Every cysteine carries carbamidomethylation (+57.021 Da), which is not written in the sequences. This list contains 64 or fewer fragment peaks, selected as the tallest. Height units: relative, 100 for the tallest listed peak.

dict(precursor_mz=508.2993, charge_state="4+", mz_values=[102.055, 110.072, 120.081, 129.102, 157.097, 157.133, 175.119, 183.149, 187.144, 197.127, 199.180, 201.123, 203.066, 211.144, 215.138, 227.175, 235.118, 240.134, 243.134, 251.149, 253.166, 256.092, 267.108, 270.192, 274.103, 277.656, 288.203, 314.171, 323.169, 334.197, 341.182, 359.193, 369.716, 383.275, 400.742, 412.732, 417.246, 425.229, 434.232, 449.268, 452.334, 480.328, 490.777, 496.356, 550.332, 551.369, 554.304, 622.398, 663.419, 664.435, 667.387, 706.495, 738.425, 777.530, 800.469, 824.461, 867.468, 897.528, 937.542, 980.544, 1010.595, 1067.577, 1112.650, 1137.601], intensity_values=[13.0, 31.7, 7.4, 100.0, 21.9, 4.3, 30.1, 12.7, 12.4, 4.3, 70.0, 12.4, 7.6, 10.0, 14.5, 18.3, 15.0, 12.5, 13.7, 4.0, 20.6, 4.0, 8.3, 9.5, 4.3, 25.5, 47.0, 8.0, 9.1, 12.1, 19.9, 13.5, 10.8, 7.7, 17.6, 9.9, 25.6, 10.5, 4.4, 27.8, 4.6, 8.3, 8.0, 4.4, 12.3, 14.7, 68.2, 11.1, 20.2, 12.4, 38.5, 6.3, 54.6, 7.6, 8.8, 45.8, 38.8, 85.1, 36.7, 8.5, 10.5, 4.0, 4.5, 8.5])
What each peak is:
175.119	y1
288.203	y2
417.246	y3
554.304	y4
277.656	y4^2
667.387	y5
334.197	y5^2
738.425	y6
369.716	y6^2
867.468	y7
434.232	y7^2
980.544	y8
490.777	y8^2
227.175	b2
496.356	b4
706.495	b6
777.530	b7
270.192	y2-H2O
425.229	y7-H2O^2
199.180	a2
183.149	internal PL-CO
203.066	internal SD
211.144	internal PL
215.138	internal LE-CO
243.134	internal LE
251.149	internal LH
256.092	internal ASD-H2O
267.108	internal HE
274.103	internal ASD
314.171	internal LEA
383.275	internal LIR
480.328	internal LIRP
102.055	imm(E)
110.072	imm(H)
Rank 1: LLIRPLAASDLEALHELR
Reliability: almost certain, 99%
Modified residues: none
Chemical formula: C91H156N26O26
Theoretical neutral mass: 2029.1684 Da
Mass error: -0.2 ppm
Explained intensity: 52%
Source protein: N-acetyltransferase domain-containing protein (NCU08390, Q7SD61)
Organism: Neurospora crassa
Observed mass: 2029.168 Da
Stretches of unproven order: I3-R4, P5-L6, A8-D10

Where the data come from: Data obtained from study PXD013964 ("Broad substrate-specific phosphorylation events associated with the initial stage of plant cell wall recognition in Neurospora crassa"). Source species: Neurospora crassa. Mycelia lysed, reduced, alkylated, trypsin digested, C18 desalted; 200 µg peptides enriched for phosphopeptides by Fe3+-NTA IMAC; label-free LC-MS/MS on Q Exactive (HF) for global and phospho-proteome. Experimental condition: strain: FGSC 2489; genotype: wild type; medium: Vogel's salts, pre-grown on 2% sucrose; treatment: glucomannodextrins; dose: 2 mM; time: 2 minute. Protein digestion was performed with trypsin.